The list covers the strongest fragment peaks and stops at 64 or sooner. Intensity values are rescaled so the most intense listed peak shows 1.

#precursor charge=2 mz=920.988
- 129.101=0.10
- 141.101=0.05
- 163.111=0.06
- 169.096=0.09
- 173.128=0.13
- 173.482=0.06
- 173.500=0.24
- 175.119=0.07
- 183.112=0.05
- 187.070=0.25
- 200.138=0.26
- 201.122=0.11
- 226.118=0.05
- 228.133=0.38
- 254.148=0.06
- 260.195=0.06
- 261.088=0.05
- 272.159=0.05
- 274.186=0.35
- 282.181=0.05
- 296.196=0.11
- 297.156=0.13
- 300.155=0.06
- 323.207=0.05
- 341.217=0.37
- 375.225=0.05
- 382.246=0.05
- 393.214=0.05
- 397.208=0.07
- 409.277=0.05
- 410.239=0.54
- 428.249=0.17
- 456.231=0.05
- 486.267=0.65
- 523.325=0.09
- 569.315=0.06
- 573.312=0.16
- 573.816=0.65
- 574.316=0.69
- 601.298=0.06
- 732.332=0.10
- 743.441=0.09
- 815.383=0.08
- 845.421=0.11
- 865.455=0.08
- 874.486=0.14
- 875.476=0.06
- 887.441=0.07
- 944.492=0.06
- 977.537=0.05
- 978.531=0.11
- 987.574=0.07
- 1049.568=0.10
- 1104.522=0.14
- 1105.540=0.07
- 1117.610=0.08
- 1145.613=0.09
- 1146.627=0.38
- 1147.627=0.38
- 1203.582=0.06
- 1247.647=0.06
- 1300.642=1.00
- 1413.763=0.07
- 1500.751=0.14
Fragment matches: y11 1300.64; y4 486.27; b4-18 410.24; b2 228.13; b3 341.22; y2 274.19; a2 200.14; b4 428.25; y13 1500.75; y9 1104.52; internal LS-28 173.13; internal LS 201.12; y7 845.42; b9-18 978.53; y6 732.33; b5-18 523.33; y1 175.12; y8 944.49; y5 601.30; y10 1203.58; internal LS-18 183.11; b3-18 323.21
Hits:
* NLLSLPVC[Carbamidomethyl]VLMDPDVR (0.99)
Chemical formula: C80H137N21O24S2; Calculated mass: 1839.9587 Da; Intensity explained: 49%; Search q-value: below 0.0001; From protein: Neutrophil cytosol factor 4 (Ncf4, P97369); Residues the ladder does not order: N1-L2, P13-D14

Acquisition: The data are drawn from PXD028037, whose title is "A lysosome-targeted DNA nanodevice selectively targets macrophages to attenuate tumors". The specimen is from Mus musculus. The digesting enzyme was trypsin. Instrument and fragmentation method: Orbitrap Fusion Lumos, HCD.